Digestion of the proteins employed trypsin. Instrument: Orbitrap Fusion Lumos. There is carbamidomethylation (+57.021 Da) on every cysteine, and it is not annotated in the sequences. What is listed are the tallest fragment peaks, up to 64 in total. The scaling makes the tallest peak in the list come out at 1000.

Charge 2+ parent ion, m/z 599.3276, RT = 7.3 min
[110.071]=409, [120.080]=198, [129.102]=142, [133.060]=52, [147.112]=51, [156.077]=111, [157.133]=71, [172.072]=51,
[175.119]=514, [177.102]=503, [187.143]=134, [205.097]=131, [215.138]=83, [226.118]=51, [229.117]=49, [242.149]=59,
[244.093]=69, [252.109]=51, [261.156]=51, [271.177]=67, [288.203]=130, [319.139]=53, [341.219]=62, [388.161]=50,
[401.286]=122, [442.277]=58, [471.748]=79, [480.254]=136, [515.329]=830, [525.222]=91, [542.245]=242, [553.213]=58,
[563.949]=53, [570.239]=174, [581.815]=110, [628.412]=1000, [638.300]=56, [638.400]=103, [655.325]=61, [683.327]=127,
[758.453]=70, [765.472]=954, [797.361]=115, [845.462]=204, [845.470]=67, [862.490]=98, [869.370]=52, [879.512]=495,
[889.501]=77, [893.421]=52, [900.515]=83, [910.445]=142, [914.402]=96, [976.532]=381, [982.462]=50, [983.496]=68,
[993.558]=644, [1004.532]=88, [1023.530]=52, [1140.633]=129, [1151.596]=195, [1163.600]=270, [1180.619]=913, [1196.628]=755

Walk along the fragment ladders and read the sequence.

The uncharged mass of the precursor at m/z 599.3276 (2+) is 1196.641 Da.

The y-ion series, read from the C-terminus, with a start of 19.018 (water plus a proton):
y1 175.119: +156.101 = R
y2 288.203: +113.084 = L/I
y3 401.286: +113.083 = L/I
y4 515.329: +114.043 = N
y5 628.412: +113.083 = L/I
y6 765.472: +137.060 = H
y7 879.512: +114.040 = N
y8 993.558: +114.046 = N
y9 1140.633: +147.075 = F
Last y ion to MH+: 57.01 = G

Stepping through the b ions from the N-terminus, beginning from a proton (1.007):
b2 205.097: +204.090 = a mass that would fit F + G
b3 319.139: +114.042 = N
b5 570.239: +251.100 = a mass that would fit H + N
b6 683.327: +113.088 = L/I
b7 797.361: +114.034 = N
b8 910.445: +113.084 = L/I
b9 1023.530: +113.085 = L/I
Difference between MH+ less water and the last b ion: 156.11 = R

The peptide comes out as GFNNHINLIR, calculated mass 1196.641 Da. The ladders do not distinguish L from I.

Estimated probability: 0.99
What each peak is: 175.119 is y1 | 288.203 is y2 | 401.286 is y3 | 515.329 is y4 | 628.412 is y5 | 765.472 is y6 | 879.512 is y7 | 993.558 is y8 | 1140.633 is y9 | 205.097 is b2 | 319.139 is b3 | 570.239 is b5 | 683.327 is b6 | 797.361 is b7 | 910.445 is b8 | 1023.530 is b9 | 271.177 is y2-NH3 | 862.490 is y7-NH3 | 976.532 is y8-NH3 | 553.213 is b5-NH3 | 893.421 is b8-NH3 | 177.102 is a2 | 542.245 is a5 | 655.325 is a6 | 252.109 is int NH | 341.219 is int INL | 110.071 is immonium H | 120.080 is immonium F